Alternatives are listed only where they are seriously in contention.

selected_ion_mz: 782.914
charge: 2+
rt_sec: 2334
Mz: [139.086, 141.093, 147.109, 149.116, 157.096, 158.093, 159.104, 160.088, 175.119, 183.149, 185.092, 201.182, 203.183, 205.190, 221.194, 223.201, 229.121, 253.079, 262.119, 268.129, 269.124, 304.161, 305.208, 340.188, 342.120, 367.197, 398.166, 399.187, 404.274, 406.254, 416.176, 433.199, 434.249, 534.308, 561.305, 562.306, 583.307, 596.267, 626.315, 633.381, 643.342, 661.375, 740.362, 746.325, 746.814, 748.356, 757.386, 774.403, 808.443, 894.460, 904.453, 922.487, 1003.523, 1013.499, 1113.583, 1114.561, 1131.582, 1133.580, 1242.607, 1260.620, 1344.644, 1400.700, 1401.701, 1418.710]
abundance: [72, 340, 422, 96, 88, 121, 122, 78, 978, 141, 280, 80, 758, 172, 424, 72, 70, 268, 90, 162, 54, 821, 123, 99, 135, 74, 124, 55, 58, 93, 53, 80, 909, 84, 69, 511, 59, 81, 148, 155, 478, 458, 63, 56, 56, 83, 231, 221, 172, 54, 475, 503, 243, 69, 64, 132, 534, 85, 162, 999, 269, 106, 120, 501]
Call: [iTRAQ8plex]-EQVFNPIEER - very high, 99%
PTMs: an iTRAQ 8-plex tag on the N-terminus | Calculated mass: 1563.8200 Da | Matched intensity: 52% | Backbone bonds with an ion: 8 of 9 | Protein: Chitin-binding type-2 domain-containing protein (C7M84_001324, A0A3R7MLF6) | Species: Penaeus vannamei
What each peak is: y_1-NH3 at 158.093, y_1 at 175.119, internal-FN at 262.119, y_2 at 304.161, internal-PIE at 340.188, a_1 at 406.254, y_3-NH3 at 416.176, y_3 at 433.199, b_1 at 434.249, b_2 at 562.306, y_5-NH3 at 626.315, a_3 at 633.381, y_5 at 643.342, b_3 at 661.375, y_6-NH3 at 740.362, y_6 at 757.386, parent-NH3++ at 774.403, b_4 at 808.443, y_7 at 904.453, b_5 at 922.487, y_8 at 1003.523, y_9-H2O at 1113.583, y_9-NH3 at 1114.561, y_9 at 1131.582

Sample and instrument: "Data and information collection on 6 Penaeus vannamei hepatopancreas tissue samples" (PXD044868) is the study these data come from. Organism: Penaeus vannamei. Recorded for this sample: material: hepatopancreas; treatment: white spot syndrome virus infection; time: 12 h post infection. For digestion, trypsin was used. Spectra from Q Exactive HF.